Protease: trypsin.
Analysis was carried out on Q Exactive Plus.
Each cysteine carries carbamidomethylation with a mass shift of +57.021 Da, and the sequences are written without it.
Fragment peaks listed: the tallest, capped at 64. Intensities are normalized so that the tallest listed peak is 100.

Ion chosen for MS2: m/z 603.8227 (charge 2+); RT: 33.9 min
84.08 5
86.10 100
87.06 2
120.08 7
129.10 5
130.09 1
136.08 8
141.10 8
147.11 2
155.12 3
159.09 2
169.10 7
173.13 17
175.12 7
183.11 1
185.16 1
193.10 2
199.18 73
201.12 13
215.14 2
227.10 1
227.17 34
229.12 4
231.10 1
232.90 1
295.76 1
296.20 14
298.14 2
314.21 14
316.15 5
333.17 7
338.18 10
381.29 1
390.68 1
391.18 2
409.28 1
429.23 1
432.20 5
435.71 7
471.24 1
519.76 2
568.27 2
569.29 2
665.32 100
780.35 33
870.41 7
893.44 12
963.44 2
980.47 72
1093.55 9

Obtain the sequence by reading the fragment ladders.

Precursor neutral mass is 1205.631 Da (m/z 603.8227, charge state 2+).

y fragments, read from the C-terminus, starting with one water and one proton (19.018):
y1 175.12: +156.10 = R
y2 338.18: +163.06 = Y
y4 568.27: +230.09 = a gap that fits E + T, or M + V (order open)
y5 665.32: +97.05 = P
y6 780.35: +115.03 = D
y7 893.44: +113.09 = L/I
y8 980.47: +87.03 = S
y9 1093.55: +113.08 = L/I
Last y ion to MH+: 113.09 = L/I

Beginning at a proton (1.007), read the b ions from the N-terminus:
b2 227.17: +226.16 = tentatively L/I + L/I
b3 314.21: +87.04 = S

That gives LLSLDP<230.09>YR; these steps do not settle the rest. Each L may be isoleucine.

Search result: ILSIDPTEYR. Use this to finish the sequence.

TE weighs 230.090, for the gap of 230.09.
Whole peptide: calculated 1205.629 Da, measured 1205.631.

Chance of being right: 99%
Annotated peaks:
y1+ +R 175.12
y2+ +Y 338.18
y4+ +TE 568.27
y5+ +P 665.32
y5++ 333.17
y6+ +D 780.35
y6++ 390.68
y7+ +I 893.44
y8+ +S 980.47
y9+ +L 1093.55
b2+ +IL 227.17
b3+ +S 314.21
y8-NH3+ 963.44
b3-H2O+ 296.20
b4-H2O+ 409.28
a2+ 199.18
internal-LS-CO 173.13
internal-LS-H2O 183.11
internal-LS 201.12
internal-ID 229.12
internal-TE 231.10
internal-SID-H2O 298.14
internal-SID 316.15
internal-LSID 429.23
imm L/I 86.10
imm Y 136.08